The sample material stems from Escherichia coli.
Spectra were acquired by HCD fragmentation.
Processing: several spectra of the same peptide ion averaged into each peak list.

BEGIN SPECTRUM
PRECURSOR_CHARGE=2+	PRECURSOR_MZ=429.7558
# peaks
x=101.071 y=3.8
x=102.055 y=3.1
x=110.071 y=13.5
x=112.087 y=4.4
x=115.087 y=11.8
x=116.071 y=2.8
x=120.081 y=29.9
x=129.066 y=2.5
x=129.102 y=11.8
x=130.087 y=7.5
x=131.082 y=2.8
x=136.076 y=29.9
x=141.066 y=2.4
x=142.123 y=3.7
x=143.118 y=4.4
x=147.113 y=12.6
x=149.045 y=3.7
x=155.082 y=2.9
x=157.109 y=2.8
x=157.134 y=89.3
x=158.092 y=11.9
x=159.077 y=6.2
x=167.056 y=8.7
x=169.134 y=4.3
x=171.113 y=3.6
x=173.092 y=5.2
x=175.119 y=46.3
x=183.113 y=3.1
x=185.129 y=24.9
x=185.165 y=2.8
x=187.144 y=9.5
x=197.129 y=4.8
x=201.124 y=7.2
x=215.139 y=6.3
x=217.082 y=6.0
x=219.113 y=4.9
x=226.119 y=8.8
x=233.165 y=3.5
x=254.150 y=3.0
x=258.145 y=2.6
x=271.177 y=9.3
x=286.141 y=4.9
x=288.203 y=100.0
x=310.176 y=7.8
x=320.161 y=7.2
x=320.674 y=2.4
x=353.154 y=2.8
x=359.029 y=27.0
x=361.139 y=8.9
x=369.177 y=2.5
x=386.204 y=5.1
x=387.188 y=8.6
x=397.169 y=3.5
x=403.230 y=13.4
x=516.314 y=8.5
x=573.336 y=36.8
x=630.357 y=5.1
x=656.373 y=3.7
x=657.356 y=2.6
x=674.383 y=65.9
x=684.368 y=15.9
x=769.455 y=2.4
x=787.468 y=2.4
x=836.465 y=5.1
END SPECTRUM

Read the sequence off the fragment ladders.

The precursor, m/z 429.7558 with charge state 2+, has neutral mass 857.497 Da.

The y ions, taken from the C-terminus, build up from water plus a proton (19.018):
y1 175.119: +156.101 = R
y2 288.203: +113.084 = L/I
y3 403.230: +115.027 = D
y4 516.314: +113.084 = L/I
y5 573.336: +57.022 = G
y6 674.383: +101.047 = T
y7 787.468: +113.085 = L/I
From the last y ion to the whole peptide (MH+): 71.04 = A

The spectrum matches ALTGLDLR, whose calculated mass is 857.497 Da. The steps do not tell L from I, so the letters chosen there are not shown by the ladders.

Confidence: 0.99
Assigned peaks:
y2+	288.203
a2+	157.134
y6+	674.383
y1+	175.119
y5+	573.336
b2+	185.129
y3+	403.230
y1-NH3+	158.092
LT-CO internal	187.144
y2-NH3+	271.177
TGLD internal	387.188
y4+	516.314
LT internal	215.139
TG internal	159.077
y3-NH3+	386.204
GLD internal	286.141
LT-H2O internal	197.129
GL-CO internal	143.118
immonium R-NH3	112.087
y6-H2O+	656.373
GL internal	171.113
TG-CO internal	131.082
y1-H2O+	157.109
y6-NH3+	657.356
TG-H2O internal	141.066
y7+	787.468
y7-H2O+	769.455